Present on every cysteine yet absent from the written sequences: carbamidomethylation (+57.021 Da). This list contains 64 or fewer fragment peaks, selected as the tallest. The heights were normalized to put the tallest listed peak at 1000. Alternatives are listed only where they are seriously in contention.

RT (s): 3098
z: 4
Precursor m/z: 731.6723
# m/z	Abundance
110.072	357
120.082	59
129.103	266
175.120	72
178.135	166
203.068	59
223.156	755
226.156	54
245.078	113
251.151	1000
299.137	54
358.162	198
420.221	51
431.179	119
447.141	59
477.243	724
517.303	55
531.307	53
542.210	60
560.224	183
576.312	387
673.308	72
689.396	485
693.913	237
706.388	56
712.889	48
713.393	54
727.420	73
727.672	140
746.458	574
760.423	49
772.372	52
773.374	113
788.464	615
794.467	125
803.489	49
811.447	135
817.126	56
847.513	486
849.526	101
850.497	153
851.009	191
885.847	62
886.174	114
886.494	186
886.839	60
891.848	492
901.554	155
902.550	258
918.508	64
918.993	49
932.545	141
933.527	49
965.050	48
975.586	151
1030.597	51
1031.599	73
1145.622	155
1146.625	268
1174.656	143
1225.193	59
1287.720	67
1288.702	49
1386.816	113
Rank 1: HLPKTISFHYLSLPSNLKTPITLFR
Confidence: highly likely, 90%
Monoisotopic mass: 2922.6484 Da; Precursor error: +4.0 ppm; Order not shown by the fragments: H1-L2, P3-H9, Y10-S12, P14-N16, L17-K18, P20-F24
What each peak is:
* 110.072 = imm. H
* 120.082 = imm. F
* 175.120 = y1
* 223.156 = a2
* 226.156 = int(PK)
* 251.151 = b2
* 299.137 = int(PSN)
* 531.307 = b9^2
* 693.913 = y12^2
* 712.889 = b12^2
* 713.393 = b12^2 iso1
* 727.420 = prec-17^4
* 727.672 = prec-17^4 iso1
* 746.458 = y6
* 847.513 = y7
* 891.848 = y23^3
* 918.508 = b16^2
* 1386.816 = y12

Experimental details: The sample is from Homo sapiens. The proteins were cleaved with trypsin. Fragmentation | HCD.